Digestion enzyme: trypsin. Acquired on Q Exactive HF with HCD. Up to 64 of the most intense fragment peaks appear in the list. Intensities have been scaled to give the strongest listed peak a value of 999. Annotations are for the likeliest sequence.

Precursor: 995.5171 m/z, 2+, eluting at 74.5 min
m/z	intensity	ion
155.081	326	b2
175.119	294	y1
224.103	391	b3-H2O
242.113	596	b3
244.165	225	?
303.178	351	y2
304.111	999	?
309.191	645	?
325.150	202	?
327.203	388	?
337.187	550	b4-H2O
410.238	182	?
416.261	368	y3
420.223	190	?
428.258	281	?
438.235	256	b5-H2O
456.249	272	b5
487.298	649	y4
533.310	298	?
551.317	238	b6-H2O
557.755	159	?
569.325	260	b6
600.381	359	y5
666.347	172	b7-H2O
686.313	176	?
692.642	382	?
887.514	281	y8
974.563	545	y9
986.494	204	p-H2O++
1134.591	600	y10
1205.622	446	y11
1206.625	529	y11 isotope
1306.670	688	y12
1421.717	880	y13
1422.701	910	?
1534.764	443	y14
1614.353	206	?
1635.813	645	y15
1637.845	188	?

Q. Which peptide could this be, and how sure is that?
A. GPSITLDTAC(+57.02)SSSLLALQR (firm)

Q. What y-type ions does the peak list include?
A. y1, y2, y3, y4, y5, y8, y9, y10, y11, y12, y13, y14 and y15.

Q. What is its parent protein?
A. Fatty acid synthase (FASN, Q71SP7), residues 152 to 170.

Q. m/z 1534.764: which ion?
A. m/z 1534.764, ion y14, the last 14 residues (LDTACSSSLLALQR), charge 1+.